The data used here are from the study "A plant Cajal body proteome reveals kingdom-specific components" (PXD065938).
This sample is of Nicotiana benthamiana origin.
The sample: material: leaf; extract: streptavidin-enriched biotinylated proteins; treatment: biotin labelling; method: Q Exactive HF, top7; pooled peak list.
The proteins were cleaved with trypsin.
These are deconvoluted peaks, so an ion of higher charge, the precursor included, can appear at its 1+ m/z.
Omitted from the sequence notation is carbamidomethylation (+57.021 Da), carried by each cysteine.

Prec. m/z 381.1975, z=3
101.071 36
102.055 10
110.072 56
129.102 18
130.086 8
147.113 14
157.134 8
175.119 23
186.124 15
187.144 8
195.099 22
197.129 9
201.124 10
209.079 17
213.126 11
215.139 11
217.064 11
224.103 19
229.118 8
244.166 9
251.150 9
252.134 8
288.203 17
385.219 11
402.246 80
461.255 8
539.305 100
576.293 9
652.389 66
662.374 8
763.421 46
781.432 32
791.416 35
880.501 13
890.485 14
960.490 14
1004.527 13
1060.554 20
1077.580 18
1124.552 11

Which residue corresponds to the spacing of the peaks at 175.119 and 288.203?
The two peaks differ by 113.084; this matches leucine or isoleucine (L/I), residue mass 113.084.

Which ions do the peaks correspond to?
y4	539.305
y3	402.246
y5	652.389
imm H	110.072
y6-H2O	763.421
y6	781.432
y1	175.119
y2	288.203
y7	880.501
y3-NH3	385.219
int VE-CO	201.124
imm E	102.055
int LH	251.150
int VE	229.118

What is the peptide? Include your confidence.
M(ox)NVELHNIR (near certain, 99%)

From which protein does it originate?
Acid phosphatase 1-like (LOC104224048, A0A1U7W5M1, Nicotiana sylvestris), residues 48 to 56 (not unique: other genes encoding it, 2).

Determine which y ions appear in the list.
y1, y2, y3, y4, y5, y6 and y7.

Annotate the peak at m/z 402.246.
That's y3 at m/z 402.246, in other words the last 3 residues (NIR), charge 1+.

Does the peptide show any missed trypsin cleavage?
Count: 0.